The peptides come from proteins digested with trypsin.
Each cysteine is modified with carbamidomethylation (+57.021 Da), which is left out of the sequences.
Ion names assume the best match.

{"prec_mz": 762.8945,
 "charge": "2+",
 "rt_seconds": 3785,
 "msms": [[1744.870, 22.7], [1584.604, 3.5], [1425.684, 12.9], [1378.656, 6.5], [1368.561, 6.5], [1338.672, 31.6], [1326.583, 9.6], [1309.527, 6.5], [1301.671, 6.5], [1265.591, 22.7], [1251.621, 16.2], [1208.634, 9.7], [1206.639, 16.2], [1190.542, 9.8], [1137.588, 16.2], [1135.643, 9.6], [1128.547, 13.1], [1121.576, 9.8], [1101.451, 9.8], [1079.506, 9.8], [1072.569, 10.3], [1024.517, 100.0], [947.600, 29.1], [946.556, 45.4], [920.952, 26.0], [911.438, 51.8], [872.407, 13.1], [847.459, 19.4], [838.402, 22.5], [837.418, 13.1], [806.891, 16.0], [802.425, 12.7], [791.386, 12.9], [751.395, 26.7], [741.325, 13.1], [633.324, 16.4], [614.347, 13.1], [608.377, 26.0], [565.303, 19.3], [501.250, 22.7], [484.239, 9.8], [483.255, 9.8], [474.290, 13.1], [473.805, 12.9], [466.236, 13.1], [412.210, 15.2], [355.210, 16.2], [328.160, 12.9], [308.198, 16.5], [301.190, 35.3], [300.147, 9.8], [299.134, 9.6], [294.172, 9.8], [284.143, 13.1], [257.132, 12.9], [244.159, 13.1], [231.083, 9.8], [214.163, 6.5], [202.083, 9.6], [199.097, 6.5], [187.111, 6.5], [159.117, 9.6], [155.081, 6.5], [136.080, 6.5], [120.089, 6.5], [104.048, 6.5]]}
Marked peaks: y_9 1024.517, y_8 911.438, y_12 1338.672, y_7 751.395, y_5 565.303, y_11 1251.621, y_10 1137.588, b_11 1206.639, y_4 466.236, b_6 614.347, b_5-H2O 483.255, b_5-NH3 484.239, b_2 187.111
Peptide: SVSNIICSVVFGSR 0.99
Modified residues: only the fixed ones; Monoisotopic mass: 1523.7766 Da; Mass error: -1.4 ppm; Explained intensity: 31%; Residues the ladder does not order: S1-V2, S8-V9, G12-R14